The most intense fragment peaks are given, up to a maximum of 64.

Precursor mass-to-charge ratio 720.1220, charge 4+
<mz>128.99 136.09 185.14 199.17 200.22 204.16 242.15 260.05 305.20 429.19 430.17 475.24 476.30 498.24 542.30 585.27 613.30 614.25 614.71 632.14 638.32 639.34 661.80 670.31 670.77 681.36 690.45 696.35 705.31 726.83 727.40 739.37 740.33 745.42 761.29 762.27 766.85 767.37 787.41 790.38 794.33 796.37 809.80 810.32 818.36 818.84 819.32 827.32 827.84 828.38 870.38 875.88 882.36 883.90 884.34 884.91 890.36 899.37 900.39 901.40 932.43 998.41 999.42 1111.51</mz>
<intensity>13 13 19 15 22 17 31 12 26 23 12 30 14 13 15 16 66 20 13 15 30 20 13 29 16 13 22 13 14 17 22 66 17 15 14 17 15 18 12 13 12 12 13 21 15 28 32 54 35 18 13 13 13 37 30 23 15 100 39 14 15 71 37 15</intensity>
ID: IQQKDPKEEENLSNLLVC[Carbamidomethyl]TYGLTGK
How sure: near certain, 99%
Other candidates: none
Modified residues: carbamidomethylation on C18
Elemental formula: C124H205N33O43S
Calculated monoisotopic mass: 2876.4590 Da
Mass error: -0.0 ppm
Matched intensity: 51%
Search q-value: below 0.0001
Order not shown by the fragments: I1-Q2, Q3-K4, P6-L12, S13-N14, G21-L22, G24-K25
Peak annotations: 136.09 is Y immonium | 204.16 is y2+ | 242.15 is b2+ | 305.20 is y3+ | 475.24 is y5+ | 498.24 is b4+ | 585.27 is a5+ | 613.30 is b5+ | 614.25 is b5+ isotope | 638.32 is y6+ | 670.31 is b11++ or y12++ | 726.83 is b12++ | 739.37 is y7+ | 740.33 is y7+ isotope | 794.33 is y21+++ | 827.84 is b14++ | 882.36 is y8-NH3+ or y16-H2O++ | 883.90 is b15++ | 899.37 is y8+ | 900.39 is y8+ isotope | 998.41 is y9+ | 999.42 is y9+ isotope | 1111.51 is y10+

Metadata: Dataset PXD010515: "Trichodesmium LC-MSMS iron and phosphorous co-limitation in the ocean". The sample under study is from Trichodesmium erythraeum IMS101. Experimental condition: strain: IMS101. For digestion, trypsin was used. Measurements were performed with Orbitrap Fusion as the instrument. MS2 resolution: low (0.5 m/z tolerance).